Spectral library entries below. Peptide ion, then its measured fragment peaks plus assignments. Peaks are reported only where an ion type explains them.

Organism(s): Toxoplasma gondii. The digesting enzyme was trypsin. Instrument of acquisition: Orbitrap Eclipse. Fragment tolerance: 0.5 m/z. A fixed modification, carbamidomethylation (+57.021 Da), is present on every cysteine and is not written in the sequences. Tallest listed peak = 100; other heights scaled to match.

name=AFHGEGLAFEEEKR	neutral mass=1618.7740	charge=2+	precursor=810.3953
110.08	43 [H immonium]
120.14	4 [F immonium]
175.12	17 [y1+]
191.12	5 [a2+]
303.24	16 [y2+]
338.21	17 [b3-H2O+]
356.24	31 [b3+]
357.19	9 [b3+ iso1]
413.23	9 [b4+]
432.32	5 [y3+]
542.33	10 [b5+]
561.39	7 [y4+]
599.38	7 [b6+]
632.93	5 [y11++]
684.45	6 [a7+]
690.44	5 [y5+]
692.61	10 [y12-H2O++]
701.64	100 [y12++]
712.46	8 [b7+]
713.47	5 [b7+ iso1]
774.93	4 [y13++]
783.52	7 [b8+]
784.48	5 [b8+ iso1]
801.74	14 [precursor-H2O++]
837.51	13 [y6+]
838.54	7 [y6+ iso1]
908.57	22 [y7+]
909.56	11 [y7+ iso1]
1021.63	6 [y8+]
1022.62	4 [y8+ iso1]
1078.69	25 [y9+]
1079.66	18 [y9+ iso1]
1207.70	13 [y10+]
1208.72	11 [y10+ iso1]
1247.66	4 [y11-NH3+]
1264.76	53 [y11+]
1265.74	46 [y11+ iso1]
1401.77	4 [y12+]
1402.79	4 [y12+ iso1]
END
Estimated confidence: 99%

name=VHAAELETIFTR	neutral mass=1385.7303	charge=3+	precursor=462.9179
110.03	13 [H immonium]
120.03	83 [F immonium]
175.10	29 [y1+]
209.16	10 [a2+]
237.18	21 [b2+]
276.22	15 [y2+]
308.22	22 [b3+]
379.17	14 [b4+]
423.38	100 [y3+]
424.31	19 [y3+ iso1]
508.30	32 [b5+]
509.35	8 [b5+ iso1]
536.34	28 [y4+]
537.29	12 [y4+ iso1]
621.39	28 [b6+]
637.41	45 [y5+]
638.50	17 [y5+ iso1]
750.49	17 [b7+]
751.33	8 [b7+ iso1]
833.48	8 [b8-H2O+]
END
Estimated confidence: 99%

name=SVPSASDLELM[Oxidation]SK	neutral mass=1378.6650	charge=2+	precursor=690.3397
147.08	11 [y1+]
159.07	33 [a2+]
187.09	17 [b2+]
494.24	11 [y4+]
597.41	100 [y11++]
851.58	13 [y7+]
938.56	13 [y8+]
1009.59	26 [y9+]
1096.63	21 [y10+]
1097.65	12 [y10+ iso1]
1193.63	10 [y11+]
END
Estimated confidence: 99%

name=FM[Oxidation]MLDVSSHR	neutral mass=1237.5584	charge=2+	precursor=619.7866
86.08	40 [L/I immonium]
175.08	30 [y1+]
295.19	42 [b2+]
399.25	12 [y3+]
426.14	37 [b3+]
427.16	12 [b3+ iso1]
486.32	31 [y4+]
487.34	12 [y4+ iso1]
585.43	38 [y5+]
636.28	10 [b5-H2O+]
700.46	77 [y6+]
701.58	28 [y6+ iso1]
813.49	51 [y7+]
814.51	24 [y7+ iso1]
944.54	100 [y8+]
945.59	48 [y8+ iso1]
END
Estimated confidence: 98%

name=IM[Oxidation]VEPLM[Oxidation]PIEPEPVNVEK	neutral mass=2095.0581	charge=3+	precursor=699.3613
129.15	22 [y1-H2O+]
261.15	34 [b2+]
343.22	15 [y6++ or b3-NH3+]
358.25	42 [y3-NH3+]
360.22	19 [b3+]
423.82	57 [b7++]
456.48	25 [y8++]
489.29	58 [y4+ or b4+]
586.32	25 [b5+]
588.25	18 [y5+]
626.01	17 [y11++]
671.45	22 [a6+]
685.45	74 [y6+]
686.52	31 [y6+ iso1]
846.49	81 [b7+]
847.55	40 [b7+ iso1]
911.58	100 [y8+]
912.60	68 [y8+ iso1]
1040.61	35 [y9+]
1041.59	15 [y9+ iso1]
1250.74	47 [y11+]
1251.72	28 [y11+ iso1]
END
Estimated confidence: 99%